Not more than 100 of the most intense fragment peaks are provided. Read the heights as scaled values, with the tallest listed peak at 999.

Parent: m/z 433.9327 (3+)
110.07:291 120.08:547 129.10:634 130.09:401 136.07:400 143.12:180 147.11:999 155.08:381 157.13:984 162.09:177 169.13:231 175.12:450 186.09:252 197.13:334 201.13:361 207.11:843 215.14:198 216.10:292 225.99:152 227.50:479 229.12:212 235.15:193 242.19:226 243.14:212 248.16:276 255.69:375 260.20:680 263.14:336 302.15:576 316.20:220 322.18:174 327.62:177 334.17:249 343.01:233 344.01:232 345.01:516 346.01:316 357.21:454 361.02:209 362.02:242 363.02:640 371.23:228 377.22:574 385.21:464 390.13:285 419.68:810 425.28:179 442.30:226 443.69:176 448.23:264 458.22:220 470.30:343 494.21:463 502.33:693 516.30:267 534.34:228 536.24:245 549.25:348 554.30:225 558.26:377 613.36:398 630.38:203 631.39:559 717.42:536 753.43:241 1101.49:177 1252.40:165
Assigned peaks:
m/z 147.11: y1+ +K
m/z 260.20: y2+ +I
m/z 502.33: y4+ +LE
m/z 630.38: y5+ +Q
m/z 717.42: y6+ +S
m/z 242.19: b2+ +LK
m/z 357.21: b3+ +D
m/z 470.30: b4+ +I
m/z 129.10: y1-H2O+
m/z 130.09: y1-NH3+
m/z 371.23: y3-H2O+
m/z 613.36: y5-NH3+
m/z 442.30: a4+
m/z 458.22: int SQLE
Best match: LKDILSQLEIK
Probability: 99%
Mods: none | Chemical formula: C59H106N14O18 | Explained intensity: 26% | Cleavages seen: 8 of 10 | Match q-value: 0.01 | Protein match: Serpin A3-8 (SERPINA3-8, A6QPQ2) | Protein's organism: Bos taurus

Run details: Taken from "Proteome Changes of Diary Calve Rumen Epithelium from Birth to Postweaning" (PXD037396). organism=Bos taurus. Sample conditions: strain: Holstein; material: rumen epithelium. For digestion, trypsin was used. Acquired on Q Exactive HF with HCD.